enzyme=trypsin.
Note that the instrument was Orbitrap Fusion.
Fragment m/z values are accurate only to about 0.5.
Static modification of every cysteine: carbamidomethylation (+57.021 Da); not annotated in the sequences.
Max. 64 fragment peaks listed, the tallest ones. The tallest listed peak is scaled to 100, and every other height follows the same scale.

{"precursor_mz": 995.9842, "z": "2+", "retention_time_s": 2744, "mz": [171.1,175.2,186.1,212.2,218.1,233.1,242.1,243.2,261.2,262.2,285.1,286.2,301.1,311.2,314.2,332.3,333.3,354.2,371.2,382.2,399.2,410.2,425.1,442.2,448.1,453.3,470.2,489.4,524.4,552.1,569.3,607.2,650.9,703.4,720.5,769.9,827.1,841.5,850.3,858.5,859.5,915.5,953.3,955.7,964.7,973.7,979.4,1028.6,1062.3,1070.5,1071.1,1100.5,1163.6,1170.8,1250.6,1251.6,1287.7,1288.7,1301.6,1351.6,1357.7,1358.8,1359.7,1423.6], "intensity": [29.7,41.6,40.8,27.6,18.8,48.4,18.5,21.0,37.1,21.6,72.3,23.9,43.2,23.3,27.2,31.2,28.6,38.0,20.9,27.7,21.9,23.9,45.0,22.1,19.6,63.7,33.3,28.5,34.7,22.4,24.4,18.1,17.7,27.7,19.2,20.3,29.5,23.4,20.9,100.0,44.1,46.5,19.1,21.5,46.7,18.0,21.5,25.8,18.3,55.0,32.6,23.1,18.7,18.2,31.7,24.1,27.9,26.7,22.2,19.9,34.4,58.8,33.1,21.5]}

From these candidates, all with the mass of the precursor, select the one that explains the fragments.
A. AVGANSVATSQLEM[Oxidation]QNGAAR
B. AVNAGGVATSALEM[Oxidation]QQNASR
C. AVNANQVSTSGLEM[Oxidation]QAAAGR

Option B. Totals of matched b and y ions: 3 for A, 14 for B and 5 for C.

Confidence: 0.99
Fragment assignments:
  171.1 b2
  175.2 y1
  262.2 y2
  285.1 b3
  442.2 a6
  453.3 b6-NH3
  470.2 b6
  569.3 b7
  703.4 y6
  850.3 y7
  979.4 y8
  1163.6 y10
  1250.6 y11
  1251.6 y11 isotope
  1351.6 y12